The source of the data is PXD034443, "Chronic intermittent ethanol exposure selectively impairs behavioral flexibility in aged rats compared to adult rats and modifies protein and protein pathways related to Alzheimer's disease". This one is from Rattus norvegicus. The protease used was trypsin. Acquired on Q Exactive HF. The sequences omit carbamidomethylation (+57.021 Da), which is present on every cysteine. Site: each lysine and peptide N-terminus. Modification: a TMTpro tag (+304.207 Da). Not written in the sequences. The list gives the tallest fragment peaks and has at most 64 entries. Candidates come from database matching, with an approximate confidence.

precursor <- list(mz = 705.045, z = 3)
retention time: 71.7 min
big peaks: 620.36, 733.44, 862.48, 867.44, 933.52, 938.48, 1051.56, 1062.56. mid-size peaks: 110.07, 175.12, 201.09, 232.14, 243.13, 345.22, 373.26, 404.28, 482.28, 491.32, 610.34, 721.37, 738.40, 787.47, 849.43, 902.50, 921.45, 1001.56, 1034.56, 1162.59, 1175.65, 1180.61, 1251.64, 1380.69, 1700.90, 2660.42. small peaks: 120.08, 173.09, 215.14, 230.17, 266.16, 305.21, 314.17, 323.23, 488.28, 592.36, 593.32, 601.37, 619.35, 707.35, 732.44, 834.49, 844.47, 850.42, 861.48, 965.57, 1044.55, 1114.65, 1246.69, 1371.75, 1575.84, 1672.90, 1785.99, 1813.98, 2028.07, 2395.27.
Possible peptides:
1. VSELEAELAEQQHLGR	secure
Modified residues: only the fixed ones
Molecular formula: C84[13C]7H150N24[15N]2O31
Explained intensity: 84%
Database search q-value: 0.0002
Precursor neutral mass: 2112.113 Da
Order not fixed by the main ion series: none
Matched peaks: 110.07 immonium H | 173.09 int EA-CO | 175.12 y1 | 201.09 int EA | 215.14 int EL-CO | 232.14 y2 | 243.13 int EL | 305.21 intact tag | 314.17 int LEA | 345.22 y3 | 404.28 b1 | 482.28 y4 | 491.32 b2 | 592.36 a3 | 593.32 y5-NH3 | 610.34 y5 | 620.36 b3 | 721.37 y6-NH3 | 733.44 b4 | 738.40 y6 | 834.49 a5 | 844.47 b5-H2O | 849.43 y7-H2O | 850.42 y7-NH3 | 862.48 b5 | 867.44 y7 | 921.45 y8-NH3 | 933.52 b6 | 938.48 y8 | 1044.55 b7-H2O | 1051.56 y9 | 1062.56 b7 | 1162.59 y10-H2O | 1175.65 b8 | 1180.61 y10 | 1246.69 b9 | 1251.64 y11 | 1380.69 y12